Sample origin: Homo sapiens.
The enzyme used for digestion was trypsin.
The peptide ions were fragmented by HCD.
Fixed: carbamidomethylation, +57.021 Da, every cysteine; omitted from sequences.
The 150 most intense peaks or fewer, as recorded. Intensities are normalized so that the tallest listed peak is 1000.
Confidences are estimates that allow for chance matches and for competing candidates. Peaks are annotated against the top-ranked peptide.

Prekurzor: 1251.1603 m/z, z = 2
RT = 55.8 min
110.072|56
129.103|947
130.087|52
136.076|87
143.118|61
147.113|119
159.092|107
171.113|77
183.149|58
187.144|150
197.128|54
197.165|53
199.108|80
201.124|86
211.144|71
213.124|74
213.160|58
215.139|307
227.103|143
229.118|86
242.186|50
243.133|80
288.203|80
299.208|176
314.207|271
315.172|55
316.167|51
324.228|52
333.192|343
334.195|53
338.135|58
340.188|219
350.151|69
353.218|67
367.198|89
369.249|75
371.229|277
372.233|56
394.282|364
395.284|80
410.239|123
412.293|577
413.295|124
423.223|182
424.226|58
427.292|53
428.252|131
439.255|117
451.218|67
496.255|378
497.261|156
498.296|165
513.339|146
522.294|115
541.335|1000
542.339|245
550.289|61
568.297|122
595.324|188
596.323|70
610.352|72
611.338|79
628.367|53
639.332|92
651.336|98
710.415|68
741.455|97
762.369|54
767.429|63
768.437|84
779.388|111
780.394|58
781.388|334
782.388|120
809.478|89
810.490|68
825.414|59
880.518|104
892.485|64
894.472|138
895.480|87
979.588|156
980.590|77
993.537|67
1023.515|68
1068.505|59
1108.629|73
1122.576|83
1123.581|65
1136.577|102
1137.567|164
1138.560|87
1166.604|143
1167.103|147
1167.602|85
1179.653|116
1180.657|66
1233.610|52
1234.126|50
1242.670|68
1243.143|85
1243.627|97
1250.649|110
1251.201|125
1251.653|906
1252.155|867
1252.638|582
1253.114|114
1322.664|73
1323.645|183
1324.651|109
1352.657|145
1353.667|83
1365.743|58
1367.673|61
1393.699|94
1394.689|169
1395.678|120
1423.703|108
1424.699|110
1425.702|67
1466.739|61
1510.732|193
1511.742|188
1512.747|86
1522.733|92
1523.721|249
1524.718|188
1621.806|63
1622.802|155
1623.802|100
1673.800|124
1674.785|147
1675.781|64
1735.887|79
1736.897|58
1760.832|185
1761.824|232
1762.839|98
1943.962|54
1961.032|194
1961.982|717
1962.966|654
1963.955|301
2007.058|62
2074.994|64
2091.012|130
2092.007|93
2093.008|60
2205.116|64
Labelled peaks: 147.113: y1, 333.192: y2, 496.255: y3, 595.324: y4, 781.388: y6, 894.472: y7, 1136.577: y9, 1322.664: y10, 1393.699: y11, 1522.733: y12, 1621.806: y13, 171.113: b2, 299.208: b3, 412.293: b4, 541.335: b5, 767.429: b7, 880.518: b8, 979.588: b9, 1108.629: b10, 1179.653: b11, 1365.743: b12, 129.103: y1-H2O, 130.087: y1-NH3, 316.167: y2-NH3, 1943.962: y16-NH3, 394.282: b4-H2O, 143.118: a2, 513.339: a5, 340.188: int. LEP, 353.218: int. KLE-H2O, 371.229: int. KLE, 439.255: int. PELV, 568.297: int. PELVE, 639.332: int. PELVEA, 136.076: imm(Y), 159.092: imm(W), 334.195: y2 isotope, 372.233: int. KLE isotope, 395.284: b4-H2O isotope, 413.295: b4 isotope, 497.261: y3 isotope, 542.339: b5 isotope, 596.323: y4 isotope, 782.388: y6 isotope, 895.480: y7 isotope, 980.590: b9 isotope, 1180.657: b11 isotope
First choice: AVKLEPELVEAWNQLGEVYWK (99%)
Molecular formula: C118H177N27O33
Calculated monoisotopic mass: 2500.3002 Da
Organism: Homo sapiens
Measured neutral mass: 2500.306 Da